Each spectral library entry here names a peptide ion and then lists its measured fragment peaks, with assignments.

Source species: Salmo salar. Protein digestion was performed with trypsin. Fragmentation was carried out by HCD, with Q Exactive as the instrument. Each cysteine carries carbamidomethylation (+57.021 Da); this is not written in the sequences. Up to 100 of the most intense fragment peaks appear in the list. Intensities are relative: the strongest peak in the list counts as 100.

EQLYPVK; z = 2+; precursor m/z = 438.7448
(101.071, 3) [Imm-Q]
(102.055, 15) [a1]
(110.072, 10)
(115.087, 3)
(120.081, 20)
(129.066, 42)
(129.102, 38) [y1-H2O]
(130.071, 4)
(130.087, 28) [y1-NH3]
(133.061, 4)
(136.076, 67) [Imm-Y]
(136.086, 4)
(141.066, 3)
(147.076, 7)
(147.113, 59) [y1]
(153.103, 2)
(158.093, 3)
(159.077, 7)
(159.091, 3)
(159.113, 4)
(163.988, 2)
(169.134, 47) [int(PV-CO)]
(175.119, 13)
(183.149, 3)
(195.076, 8)
(197.128, 33) [int(PV)]
(201.123, 6)
(212.103, 14)
(215.139, 13)
(222.087, 3)
(223.071, 6)
(233.129, 5) [int(YP-CO)]
(233.165, 4)
(240.098, 55) [b2-H2O]
(241.080, 4) [b2-NH3]
(246.181, 20) [y2]
(247.263, 2)
(249.159, 8) [int(LY-CO)]
(258.108, 10) [b2]
(261.124, 7) [int(YP)]
(277.155, 4) [int(LY)]
(278.459, 3)
(289.161, 4)
(296.196, 3)
(307.144, 6)
(308.160, 4)
(325.187, 12)
(325.222, 4) [y3-H2O]
(328.652, 3)
(343.234, 100) [y3]
(353.182, 20) [b3-H2O]
(360.195, 5)
(365.219, 3)
(387.203, 4)
(486.335, 4)
(488.292, 3)
(506.297, 28) [y4]
(516.241, 6) [b4-H2O]
(519.233, 4)
(535.258, 5)
(535.341, 3)
(601.367, 3)
(619.380, 7) [y5]
(629.363, 3)
(636.308, 3)
(897.028, 2)
Confidence: fairly confident, 95%

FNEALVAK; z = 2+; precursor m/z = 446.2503
(103.054, 4)
(120.081, 100) [Imm-F]
(129.102, 9) [y1-H2O]
(130.087, 6) [y1-NH3]
(136.075, 10)
(147.113, 11) [y1]
(165.102, 3)
(173.092, 1) [int(EA-CO)]
(175.087, 2)
(175.119, 2)
(185.128, 2) [int(AL)]
(185.164, 1) [int(LV-CO)]
(200.138, 3) [y2-H2O]
(201.086, 4) [int(EA)]
(201.123, 1) [y2-NH3]
(207.112, 6)
(213.159, 1) [int(LV)]
(216.098, 1) [int(NE-CO)]
(217.097, 14)
(218.150, 17) [y2]
(226.082, 1) [int(NE-H2O)]
(228.066, 1)
(232.116, 1)
(234.123, 2) [a2]
(235.107, 1)
(244.091, 4) [int(NE)]
(245.092, 7) [b2-NH3]
(262.118, 8) [b2]
(284.197, 2) [int(ALV)]
(296.160, 2) [int(EAL-H2O)]
(298.103, 3)
(314.171, 5) [int(EAL)]
(315.130, 7) [int(NEA)]
(317.218, 8) [y3]
(346.139, 1)
(360.029, 2)
(374.132, 4) [b3-NH3]
(399.166, 2)
(411.186, 3)
(417.176, 4)
(428.213, 5) [int(NEAL)]
(430.302, 7) [y4]
(501.338, 5) [y5]
(527.284, 2)
(544.321, 3)
(559.282, 1)
(612.371, 2) [y6-H2O]
(630.379, 8) [y6]
(657.404, 3)
(709.384, 1)
(727.404, 4) [y7-NH3]
(744.426, 7) [y7]
(868.438, 2)
Confidence: confident, 99%

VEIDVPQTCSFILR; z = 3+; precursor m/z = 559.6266
(101.071, 12) [Imm-Q]
(102.055, 10) [Imm-E]
(115.087, 25)
(116.071, 4)
(119.082, 8)
(120.081, 23) [Imm-F]
(129.066, 3)
(129.102, 7)
(131.070, 3)
(133.043, 15) [Imm-C(cam)]
(136.076, 11)
(144.081, 5)
(147.101, 16)
(147.113, 3)
(149.080, 2)
(156.113, 2)
(158.092, 5) [y1-NH3]
(159.091, 6)
(169.133, 3) [int(VP-CO)]
(171.149, 2)
(175.119, 33) [y1]
(183.113, 7)
(187.108, 12) [int(DV-CO)]
(197.128, 9) [int(VP)]
(198.123, 9) [int(PQ-CO)]
(199.144, 2)
(201.123, 79) [a2]
(203.127, 3)
(207.113, 5) [int(SF-CO)]
(215.102, 8) [int(DV)]
(215.138, 6) [int(EI-CO)]
(220.074, 2) [int(CS-CO)]
(225.123, 8) [int(EI-H2O)]
(226.118, 43) [int(PQ)]
(227.175, 2) [int(IL)]
(229.118, 100) [b2]
(233.164, 4) [int(FI-CO)]
(235.107, 5) [int(SF)]
(243.133, 3) [int(EI)]
(248.070, 3) [int(CS)]
(261.158, 2) [int(FI)]
(262.085, 4) [int(TC)]
(271.176, 7) [y2-NH3]
(281.160, 3)
(282.144, 3)
(283.165, 3)
(288.202, 16) [y2]
(292.129, 2)
(309.156, 11) [int(PQT-H2O)]
(310.138, 2)
(314.171, 7)
(326.174, 3)
(327.166, 13) [int(PQT)]
(328.187, 10) [int(IDV)]
(335.690, 3)
(340.150, 15) [int(EID-H2O)]
(342.202, 5) [b3]
(348.192, 3) [int(SFI)]
(356.180, 2)
(358.160, 11) [int(EID)]
(377.127, 3) [int(CSF-H2O)]
(378.175, 2)
(395.138, 3) [int(CSF)]
(398.213, 3) [y6 2+]
(401.287, 16) [y3]
(411.222, 4)
(429.233, 4) [a4]
(439.217, 7) [b4-H2O]
(443.213, 16)
(457.229, 28) [b4]
(492.257, 3)
(494.755, 5)
(503.756, 5) [y8-H2O 2+]
(511.276, 4)
(528.301, 7) [a5]
(543.772, 11)
(548.354, 20) [y4]
(552.287, 40) [y9-H2O 2+]
(556.297, 19) [b5]
(561.292, 17) [y9 2+]
(601.820, 3) [y10-H2O 2+]
(607.284, 4)
(635.386, 54) [y5]
(642.373, 3)
(653.349, 3) [b6]
(795.273, 2)
(795.416, 33) [y6]
(867.444, 2)
(878.446, 3) [y7-H2O]
(896.464, 44) [y7]
(954.465, 3)
(989.483, 3)
(1006.503, 3) [y8-H2O]
(1007.499, 9) [y8-NH3]
(1009.490, 2)
(1024.520, 7) [y8]
(1086.530, 3)
(1103.563, 10) [y9-H2O]
(1105.554, 3)
(1121.572, 9) [y9]
Confidence: confident, 99%

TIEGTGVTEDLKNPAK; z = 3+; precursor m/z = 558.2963
(101.071, 11)
(102.055, 4) [Imm-E]
(110.072, 5)
(115.087, 1)
(119.082, 1)
(120.081, 3)
(129.102, 17) [y1-H2O]
(130.086, 3) [y1-NH3]
(136.075, 5)
(141.066, 2) [int(GT-H2O)]
(142.123, 5)
(143.118, 6)
(147.113, 9) [y1]
(157.096, 1) [int(GV)]
(157.134, 1)
(159.077, 4) [int(GT)]
(159.091, 2)
(169.061, 2) [int(EG-H2O)]
(169.097, 2) [int(PA)]
(169.133, 6)
(175.119, 5)
(187.071, 2) [int(EG)]
(187.144, 100) [a2]
(197.129, 3) [b2-H2O]
(198.087, 2) [int(GTG-H2O)]
(200.139, 3) [y2-H2O]
(201.123, 3) [y2-NH3]
(212.104, 1) [int(NP)]
(215.139, 17) [b2]
(216.097, 1) [int(GTG)]
(218.150, 2) [y2]
(229.118, 1) [int(DL)]
(231.098, 2) [int(TE)]
(240.135, 1)
(242.112, 1)
(243.135, 2) [int(IE)]
(244.166, 1)
(252.097, 2)
(270.108, 4)
(281.123, 2)
(287.172, 3)
(295.212, 1)
(297.194, 2) [y3-H2O]
(305.699, 3)
(306.160, 7)
(306.193, 1)
(309.119, 4)
(315.169, 1)
(315.203, 10) [y3]
(327.129, 7)
(345.137, 1) [int(EGTG)]
(346.125, 2) [int(TED)]
(380.192, 1)
(393.228, 1) [y7 2+]
(398.203, 5)
(411.235, 1) [y4-H2O]
(412.217, 1) [y4-NH3]
(416.211, 2)
(426.198, 3)
(429.246, 7) [y4]
(435.202, 3)
(438.216, 2)
(442.268, 2)
(447.219, 1)
(448.745, 1) [y8-H2O 2+]
(508.273, 3) [y9 2+]
(508.782, 2)
(527.239, 1)
(539.319, 4)
(546.236, 1)
(564.245, 9)
(586.318, 3) [y11 2+]
(615.305, 1)
(627.841, 1) [y12-H2O 2+]
(630.330, 2)
(636.838, 2) [y12 2+]
(637.344, 2) [y12 2+ M+1]
(638.388, 5)
(663.314, 8)
(665.345, 3) [y13 2+]
(665.858, 4)
(670.422, 2) [y6]
(679.307, 2)
(701.339, 3)
(711.862, 1)
(712.369, 1)
(720.864, 3) [y14-H2O 2+]
(729.875, 2) [y14 2+]
(785.450, 4) [y7]
(811.434, 2)
(859.422, 3)
(914.489, 3) [y8]
(980.494, 1)
(988.459, 1)
(998.517, 1) [y9-NH3]
(1000.081, 1)
(1015.542, 10) [y9]
(1101.560, 2)
(1126.522, 2)
(1127.526, 2)
Confidence: confident, 99%

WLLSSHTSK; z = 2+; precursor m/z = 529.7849
(101.071, 14)
(110.072, 15) [Imm-H]
(119.082, 100)
(120.080, 76)
(121.085, 10)
(127.087, 8)
(129.102, 28) [y1-H2O]
(130.065, 12)
(130.087, 13) [y1-NH3]
(132.081, 13)
(133.043, 8)
(135.039, 4)
(136.076, 67)
(142.086, 6)
(144.081, 4)
(145.096, 12)
(147.113, 18) [y1]
(158.092, 9)
(159.091, 50) [Imm-W]
(161.092, 4)
(170.059, 16)
(171.076, 20)
(175.119, 51)
(183.112, 4)
(185.164, 5)
(187.088, 9)
(187.107, 90)
(187.144, 5)
(189.087, 4)
(200.143, 23)
(201.123, 7)
(215.102, 11)
(218.150, 10)
(219.079, 13)
(227.047, 9)
(227.154, 11)
(228.134, 6)
(229.044, 9)
(229.129, 5)
(233.165, 62)
(234.091, 9)
(234.145, 4) [y2]
(235.108, 6)
(236.087, 7)
(246.156, 9)
(247.075, 11)
(255.149, 38)
(261.159, 10)
(262.085, 17)
(264.081, 24)
(272.176, 54) [a2]
(278.114, 7)
(283.143, 7)
(289.187, 9)
(290.146, 4)
(292.130, 4)
(296.106, 4)
(298.102, 4)
(299.138, 4)
(300.169, 17) [b2]
(335.143, 4)
(335.192, 9) [y3]
(390.210, 4)
(402.247, 31)
(413.177, 8)
(425.212, 5)
(437.215, 7)
(508.253, 13)
(509.272, 12)
(511.269, 6)
(515.326, 7)
(516.332, 12)
(521.272, 9) [parent-NH3 2+]
(524.280, 6)
(559.285, 6) [y5]
(591.286, 8)
(628.302, 5) [y6-H2O]
(629.375, 11)
(630.375, 26)
(646.315, 18) [y6]
(655.284, 7)
(692.335, 5)
(697.373, 10)
(698.373, 11)
(711.330, 9)
(741.391, 9) [y7-H2O]
(743.347, 4)
(759.399, 41) [y7]
(777.415, 5)
(779.366, 23)
(792.440, 11)
(793.438, 41)
(794.442, 52)
(798.361, 32)
(810.462, 5)
(811.456, 4)
(843.369, 10)
(844.359, 5)
(872.484, 9) [y8]
(945.421, 6)
Confidence: confident, 99%